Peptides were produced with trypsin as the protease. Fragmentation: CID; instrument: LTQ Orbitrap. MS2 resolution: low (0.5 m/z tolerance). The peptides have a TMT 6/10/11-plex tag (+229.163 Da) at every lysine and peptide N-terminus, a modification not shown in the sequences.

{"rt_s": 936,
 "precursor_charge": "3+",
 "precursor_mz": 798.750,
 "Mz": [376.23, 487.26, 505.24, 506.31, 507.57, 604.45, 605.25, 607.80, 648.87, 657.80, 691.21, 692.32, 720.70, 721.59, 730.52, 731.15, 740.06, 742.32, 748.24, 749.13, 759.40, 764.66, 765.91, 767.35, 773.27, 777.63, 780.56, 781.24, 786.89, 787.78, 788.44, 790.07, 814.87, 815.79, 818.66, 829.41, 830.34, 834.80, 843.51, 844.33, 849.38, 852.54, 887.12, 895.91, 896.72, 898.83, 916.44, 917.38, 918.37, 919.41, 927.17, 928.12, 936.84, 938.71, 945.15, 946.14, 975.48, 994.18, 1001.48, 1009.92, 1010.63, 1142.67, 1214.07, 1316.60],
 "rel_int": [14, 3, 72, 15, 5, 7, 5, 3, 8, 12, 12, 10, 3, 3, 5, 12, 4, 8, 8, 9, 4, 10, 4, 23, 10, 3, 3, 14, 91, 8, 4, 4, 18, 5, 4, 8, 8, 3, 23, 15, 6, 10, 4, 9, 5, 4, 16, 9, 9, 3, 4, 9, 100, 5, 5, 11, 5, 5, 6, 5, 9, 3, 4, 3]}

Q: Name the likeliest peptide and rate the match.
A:
#1 PTQSVSSPEATSGSTGSVEK: almost certain

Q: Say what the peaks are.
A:
b18-H2O(2+): 936.84
y2: 505.24
b16-H2O(2+): 843.51
b15-H2O(2+): 814.87
b7: 916.44
y2+i: 506.31
y1: 376.23
y12(2+) or y4: 691.21
b11(2+): 657.80
b14(2+): 773.27
b16(2+): 852.54
b17(2+): 895.91
b7+i: 917.38
b11-H2O(2+): 648.87
b6: 829.41
b5: 742.32
y3: 604.45
y6: 849.38
b19(2+): 1009.92
y13(2+): 740.06
b9: 1142.67
y2-H2O: 487.26

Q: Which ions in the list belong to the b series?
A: b5, b6, b7, b9, b11, b14, b16, b17 and b19.